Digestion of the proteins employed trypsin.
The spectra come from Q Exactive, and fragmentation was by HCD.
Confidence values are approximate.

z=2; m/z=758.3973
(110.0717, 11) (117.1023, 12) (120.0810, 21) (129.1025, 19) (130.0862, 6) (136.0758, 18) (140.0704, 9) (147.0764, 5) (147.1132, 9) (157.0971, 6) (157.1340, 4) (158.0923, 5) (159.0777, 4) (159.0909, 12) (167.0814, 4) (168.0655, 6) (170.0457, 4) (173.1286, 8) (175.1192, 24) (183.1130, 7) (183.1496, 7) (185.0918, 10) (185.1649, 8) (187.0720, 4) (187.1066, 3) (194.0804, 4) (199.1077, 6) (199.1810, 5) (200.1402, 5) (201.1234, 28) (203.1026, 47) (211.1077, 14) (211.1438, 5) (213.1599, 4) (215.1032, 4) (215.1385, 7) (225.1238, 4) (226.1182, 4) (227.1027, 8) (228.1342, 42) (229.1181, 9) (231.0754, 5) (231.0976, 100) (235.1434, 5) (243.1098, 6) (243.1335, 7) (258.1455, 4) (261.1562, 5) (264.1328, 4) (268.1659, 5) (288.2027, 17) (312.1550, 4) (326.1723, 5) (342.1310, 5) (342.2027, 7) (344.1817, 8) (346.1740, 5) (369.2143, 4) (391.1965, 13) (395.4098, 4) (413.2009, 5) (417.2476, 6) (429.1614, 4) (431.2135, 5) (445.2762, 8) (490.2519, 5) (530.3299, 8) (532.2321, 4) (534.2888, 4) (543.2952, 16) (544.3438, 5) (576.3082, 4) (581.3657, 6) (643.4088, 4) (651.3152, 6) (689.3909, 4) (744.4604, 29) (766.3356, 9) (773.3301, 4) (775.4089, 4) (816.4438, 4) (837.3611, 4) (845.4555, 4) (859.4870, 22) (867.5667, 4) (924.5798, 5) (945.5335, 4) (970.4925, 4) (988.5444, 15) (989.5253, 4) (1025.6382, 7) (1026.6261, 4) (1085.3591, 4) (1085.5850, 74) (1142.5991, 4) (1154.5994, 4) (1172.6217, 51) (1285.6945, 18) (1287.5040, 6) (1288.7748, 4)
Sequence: TEISPEDTILELR (almost certain, 99%)
Calculated monoisotopic mass: 1514.7828 Da
Error: -1.8 ppm
Matched intensity: 54%
Bonds covered: 10 of 12
Identified fragments: 231.0976 b2 | 1085.5850 y9 | 1172.6217 y10 | 203.1026 a2 | 744.4604 y6 | 201.1234 internal IS | 175.1192 y1 | 859.4870 y7 | 1285.6945 y11 | 288.2027 y2 | 543.2952 y9^2 | 185.0918 internal SP | 344.1817 b3 | 530.3299 y4 | 227.1027 internal PE | 173.1286 internal IS-28 | 215.1385 internal TI | 183.1130 internal IS-18 | 243.1335 internal EI | 199.1077 internal PE-28 | 157.0971 internal SP-28 | 417.2476 y3 | 413.2009 b4-18 | 158.0923 y1-17 | 431.2135 b4 | 326.1723 b3-18 | 342.1310 internal PED | 167.0814 internal SP-18 | 643.4088 y5 | 1154.5994 y10-18 | 225.1238 internal EI-18 | 534.2888 y9-18^2 | 429.1614 internal SPED